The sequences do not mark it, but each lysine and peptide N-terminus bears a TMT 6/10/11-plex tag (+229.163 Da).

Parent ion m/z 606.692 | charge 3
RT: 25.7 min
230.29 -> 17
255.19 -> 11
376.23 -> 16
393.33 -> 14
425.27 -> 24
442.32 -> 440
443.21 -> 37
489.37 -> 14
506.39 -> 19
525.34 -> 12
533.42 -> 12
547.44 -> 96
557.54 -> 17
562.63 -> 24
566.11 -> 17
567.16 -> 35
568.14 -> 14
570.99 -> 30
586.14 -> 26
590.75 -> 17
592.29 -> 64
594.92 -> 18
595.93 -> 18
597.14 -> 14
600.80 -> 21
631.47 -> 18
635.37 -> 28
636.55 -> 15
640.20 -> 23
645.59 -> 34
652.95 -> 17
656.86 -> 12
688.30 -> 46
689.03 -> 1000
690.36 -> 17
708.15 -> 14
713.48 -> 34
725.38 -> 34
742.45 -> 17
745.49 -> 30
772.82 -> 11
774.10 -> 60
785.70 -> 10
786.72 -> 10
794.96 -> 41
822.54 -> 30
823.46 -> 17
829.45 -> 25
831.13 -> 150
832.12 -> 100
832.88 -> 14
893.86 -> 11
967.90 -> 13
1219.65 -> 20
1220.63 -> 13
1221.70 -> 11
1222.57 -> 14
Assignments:
- y4+, 442.32
- y7+ +PAD, 725.38
- y9++ +TK, 592.29
- y11++ +LE, 713.48
- b3+ +YLE, 635.37
- b5++ +TK, 547.44
- b8++ +PAD, 689.03
- b9++ +L, 745.49
- b10++ +G, 774.10
- b11++ +P, 822.54
- y4-NH3+, 425.27
- precursor-H2O+++, 600.80
- y4+ isotope, 443.21
- b3+ isotope, 636.55
ID: YLETKPADLGPR
Certainty: firm, 99%
PTMs: only the fixed ones
Elemental formula: C77[13C]8H138N18[15N]2O23
Calculated monoisotopic mass: 1817.0453 Da
Protein match: tRNA-dihydrouridine(47) synthase [NAD(P)(+)]-like (DUS3L, Q96G46)
Position in protein: 150-161
Taxon: Homo sapiens
Order not shown by the fragments: L2-E3, T4-K5, P6-D8

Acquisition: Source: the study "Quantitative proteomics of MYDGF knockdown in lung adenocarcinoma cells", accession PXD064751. The specimen is from Homo sapiens. The study examines which biological processes MYDGF regulates in lung cells, following its identification as a candidate regulator in EGFR wild-type lung adenocarcinoma. Cells from a normal lung fibroblast line, an EGFR wild-type and an EGFR-mutant adenocarcinoma line were treated with control or MYDGF siRNA and compared by TMT 6-plex proteomics. All six runs are strong cation exchange fractions of one pooled TMT mix. Protein digestion was performed with trypsin. The fragmentation method was CID, and the measurements were made on Orbitrap Fusion Lumos. Expect fragment mass errors of up to 0.5 m/z.